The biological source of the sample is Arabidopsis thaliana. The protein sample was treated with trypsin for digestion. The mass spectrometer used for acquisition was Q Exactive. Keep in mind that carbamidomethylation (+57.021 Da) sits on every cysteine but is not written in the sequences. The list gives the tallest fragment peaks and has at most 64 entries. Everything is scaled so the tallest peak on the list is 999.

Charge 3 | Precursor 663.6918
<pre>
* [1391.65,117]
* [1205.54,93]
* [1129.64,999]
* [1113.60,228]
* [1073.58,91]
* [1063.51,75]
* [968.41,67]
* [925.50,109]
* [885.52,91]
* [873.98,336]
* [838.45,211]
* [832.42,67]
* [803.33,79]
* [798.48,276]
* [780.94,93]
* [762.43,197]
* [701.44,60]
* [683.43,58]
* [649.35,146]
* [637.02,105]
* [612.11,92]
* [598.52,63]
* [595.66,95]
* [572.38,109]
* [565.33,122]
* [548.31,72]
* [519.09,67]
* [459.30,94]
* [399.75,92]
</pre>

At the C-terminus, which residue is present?
Arginine (R).

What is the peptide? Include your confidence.
ELADTTTKPFSPEIVGKR
Conf.: 99%
Not ruled out: none

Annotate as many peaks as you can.
459.30 y4; 572.38 y5; 798.48 y7; 399.75 y7^2+; 885.52 y8; 1129.64 y10; 565.33 y10^2+; 780.94 y14^2+; 838.45 y15^2+; 873.98 y16^2+; 683.43 y6-18

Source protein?
Carbamoyl phosphate synthase arginine-specific large chain, chloroplastic (CARB, Q42601), residues 78 to 95 (not unique: other genes encoding it, 2).

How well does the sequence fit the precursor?
That is an error of -2.2 ppm, since the calculated m/z is 663.6932.

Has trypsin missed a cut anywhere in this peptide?
1, namely after K17.